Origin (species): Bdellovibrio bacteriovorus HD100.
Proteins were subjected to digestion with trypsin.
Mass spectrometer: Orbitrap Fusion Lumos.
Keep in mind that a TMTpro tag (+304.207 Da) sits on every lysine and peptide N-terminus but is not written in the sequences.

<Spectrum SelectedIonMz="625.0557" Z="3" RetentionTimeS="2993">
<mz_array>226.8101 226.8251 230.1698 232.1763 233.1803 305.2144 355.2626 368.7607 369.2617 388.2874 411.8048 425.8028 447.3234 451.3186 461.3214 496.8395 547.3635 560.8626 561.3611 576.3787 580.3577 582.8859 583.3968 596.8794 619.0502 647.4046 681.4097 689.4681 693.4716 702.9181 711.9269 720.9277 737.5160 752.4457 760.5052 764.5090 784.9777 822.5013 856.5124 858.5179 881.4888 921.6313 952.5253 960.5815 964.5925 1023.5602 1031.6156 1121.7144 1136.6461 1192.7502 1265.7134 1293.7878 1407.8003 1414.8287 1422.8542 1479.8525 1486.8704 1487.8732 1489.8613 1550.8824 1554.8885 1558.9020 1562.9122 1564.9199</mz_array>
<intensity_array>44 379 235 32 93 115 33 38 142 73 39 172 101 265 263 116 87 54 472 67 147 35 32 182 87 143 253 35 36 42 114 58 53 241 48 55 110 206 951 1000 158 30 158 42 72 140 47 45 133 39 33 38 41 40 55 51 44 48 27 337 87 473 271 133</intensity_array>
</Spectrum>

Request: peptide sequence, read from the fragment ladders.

Precursor m/z 625.0557, charge 3+, neutral mass 1872.145 Da.

Stepping through the y ions from the C-terminus, beginning from water plus a proton (19.018):
y1 451.3186: +432.3008 = K(+304.21)
y2 580.3577: +129.0391 = E
y3 681.4097: +101.0520 = T
y4 752.4457: +71.0360 = A
y5 881.4888: +129.0431 = E
y6 952.5253: +71.0365 = A
y7 1023.5602: +71.0349 = A
y8 1136.6461: +113.0859 = L/I
Gap from the last y ion to MH+: 736.51 = K(+304.21) with the terminal +304.21

We read the b series from the N-terminus, starting from a proton (1.007):
b1 737.5160: +736.5087 = K(+304.21) with the terminal +304.21
b3 921.6313: +184.1153 = a gap that fits A + L/I (order open)
b5 1121.7144: +200.0831 = a gap that fits A + E (order open)
b6 1192.7502: +71.0358 = A
b7 1293.7878: +101.0376 = T
Last b ion to whole peptide (MH+, less water): 561.35 = a gap that fits E + K(+304.21) (order open)

Result: KLAAEATEK, 1872.150 Da (calculated). Telling L from I takes more than these masses.

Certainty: 0.99
Ions assigned: 305.2144 (intact tag) | 369.2617 (b1²⁺) | 425.8028 (b2²⁺) | 451.3186 (y1) | 461.3214 (b3²⁺) | 496.8395 (b4²⁺) | 561.3611 (b5²⁺) | 580.3577 (y2) | 596.8794 (b6²⁺) | 619.0502 (prec-H2O³⁺) | 647.4046 (b7²⁺) | 681.4097 (y3) | 702.9181 (b8-H2O²⁺) | 711.9269 (b8²⁺) | 737.5160 (b1) | 752.4457 (y4) | 881.4888 (y5) | 921.6313 (b3) | 952.5253 (y6) | 1023.5602 (y7) | 1121.7144 (b5) | 1136.6461 (y8) | 1192.7502 (b6) | 1293.7878 (b7) | 1422.8542 (b8)